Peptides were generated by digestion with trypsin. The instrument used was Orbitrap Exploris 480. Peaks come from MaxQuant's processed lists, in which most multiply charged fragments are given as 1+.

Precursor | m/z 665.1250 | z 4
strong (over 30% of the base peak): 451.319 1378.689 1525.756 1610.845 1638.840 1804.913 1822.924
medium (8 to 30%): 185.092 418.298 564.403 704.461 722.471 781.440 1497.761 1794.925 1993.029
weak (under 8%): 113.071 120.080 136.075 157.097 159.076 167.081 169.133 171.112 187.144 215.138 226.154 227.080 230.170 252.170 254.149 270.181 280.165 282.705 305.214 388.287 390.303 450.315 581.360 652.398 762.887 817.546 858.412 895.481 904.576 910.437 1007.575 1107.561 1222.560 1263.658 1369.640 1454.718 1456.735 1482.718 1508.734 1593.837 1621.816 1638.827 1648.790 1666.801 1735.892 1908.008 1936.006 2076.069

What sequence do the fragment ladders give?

The precursor appears at m/z 665.1250 with charge 4+; its neutral mass is 2656.471 Da.

Beginning at water plus a proton (19.018), read the y ions from the C-terminus:
y1 451.319: +432.301 = K(+304.21)
y2 564.403: +113.084 = L/I
y4 722.471: +158.068 = maybe A + S, or G + T; order not shown
Gap between the last y ion and the whole peptide (MH+): 1935.01 = an unread stretch

Start at 1.007 (a proton) and follow the b series from the N-terminus:
b1 418.298: +417.291 = L/I with the terminal +304.21
b2 581.360: +163.062 = Y
b3 652.398: +71.038 = A
b4 781.440: +129.042 = E
b5 895.481: +114.041 = N
b7 1107.561: +212.080 = maybe D + P; order not shown
b8 1263.658: +156.097 = R
b9 1378.689: +115.031 = D
b10 1525.756: +147.067 = F
b11 1638.840: +113.084 = L/I
b12 1735.892: +97.052 = P
b13 1822.924: +87.032 = S
b14 1936.006: +113.082 = L/I
b15 1993.029: +57.023 = G
From the final b ion to the full peptide (MH+, water subtracted): 646.44 = an unread stretch

Across the two ladders, b 1993.029 to the complement of y 564.403: 101.05 = T

The steps fix [TMTpro]-LYAEN(212.080 Da)RDFLPSLGTLK[TMTpro], where a mass stands for residues that they leave open. Leu and Ile weigh the same, so both are written L.

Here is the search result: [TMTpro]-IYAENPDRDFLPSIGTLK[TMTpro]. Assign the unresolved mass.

212.080 Da is PD, whose residues add up to 212.080.
Total: 2656.472 Da calculated, 2656.471 Da from the precursor.

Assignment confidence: 99%
Annotated peaks: y1 = 451.32 | y2 = 564.40 | y2++ = 282.71 | y4 = 722.47 | b1 = 418.30 | b2 = 581.36 | b3 = 652.40 | b4 = 781.44 | b5 = 895.48 | b7 = 1107.56 | b8 = 1263.66 | b9 = 1378.69 | b10 = 1525.76 | b11 = 1638.84 | b12 = 1735.89 | b13 = 1822.92 | b14 = 1936.01 | b15 = 1993.03 | y4-H2O = 704.46 | y5-H2O = 817.55 | y6-H2O = 904.58 | b10-NH3 = 1508.73 | b11-NH3 = 1621.82 | b13-H2O = 1804.91 | b16-H2O = 2076.07 | a1 = 390.30 | a10 = 1497.76 | a11 = 1610.85 | a13 = 1794.93 | a14 = 1908.01 | int(PS-CO) = 157.10 | int(GT) = 159.08 | int(PS-H2O) = 167.08 | int(IG) = 171.11 | int(PS) = 185.09 | int(TL-CO) = 187.14 | int(TL) = 215.14 | Imm-F = 120.08 | Imm-Y = 136.08 | cleaved tag = 305.21